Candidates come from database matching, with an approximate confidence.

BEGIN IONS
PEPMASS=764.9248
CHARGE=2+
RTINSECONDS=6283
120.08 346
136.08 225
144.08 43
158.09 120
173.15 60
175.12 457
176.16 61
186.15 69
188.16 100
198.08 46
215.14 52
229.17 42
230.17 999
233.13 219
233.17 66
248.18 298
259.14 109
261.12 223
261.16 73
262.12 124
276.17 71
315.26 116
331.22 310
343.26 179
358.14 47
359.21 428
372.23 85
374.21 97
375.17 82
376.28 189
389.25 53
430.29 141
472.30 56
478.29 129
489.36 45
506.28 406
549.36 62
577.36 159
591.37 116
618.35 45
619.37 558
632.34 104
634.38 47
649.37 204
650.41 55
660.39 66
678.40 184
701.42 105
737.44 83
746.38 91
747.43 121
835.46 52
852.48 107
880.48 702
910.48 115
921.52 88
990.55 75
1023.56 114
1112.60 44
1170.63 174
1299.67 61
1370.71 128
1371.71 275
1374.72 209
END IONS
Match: [+229.1629]-EFLFNPYLTR
Conf.: 99%
Mods: a TMT 6/10/11-plex tag on the N-terminus
Elemental formula: C71[13C]4H110N15[15N]O18
Calculated monoisotopic mass: 1527.8289 Da
Precursor mass error: +4.0 ppm
Intensity explained: 68%
Cleavages seen: 7 of 9
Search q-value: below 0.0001
Marked peaks: 230.17: whole tag | 880.48: b5 | 619.37: b3 | 175.12: y1 | 359.21: b1 | 506.28: b2 | 120.08: imm F | 331.22: a1 | 136.08: imm Y | 261.12: internal PY | 233.13: internal PY-CO | 649.37: y5 | 1170.63: y9 | 478.29: a2 | 262.12: internal FN | 158.09: y1-NH3 | 591.37: a3 | 910.48: y7 | 1023.56: y8 | 259.14: y2-NH3 | 852.48: a5 | 632.34: y5-NH3 | 374.21: internal PYL | 746.38: y6-NH3 | 372.23: y3-NH3 | 375.17: internal NPY | 261.16: internal FL | 276.17: y2 | 233.17: internal FL-CO | 389.25: y3 | 215.14: internal LT

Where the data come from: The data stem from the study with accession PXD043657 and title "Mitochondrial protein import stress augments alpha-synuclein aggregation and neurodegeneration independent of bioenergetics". Organism of origin: Mus musculus. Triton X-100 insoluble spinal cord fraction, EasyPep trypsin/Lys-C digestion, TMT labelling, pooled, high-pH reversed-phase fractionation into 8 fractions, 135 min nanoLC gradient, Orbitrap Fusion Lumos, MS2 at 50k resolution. Experimental condition: material: spinal cord, Triton X-100 insoluble fraction; extract: 0.5% Triton X-100 insoluble fraction. The proteins were cleaved with trypsin. The instrument was Orbitrap Fusion Lumos.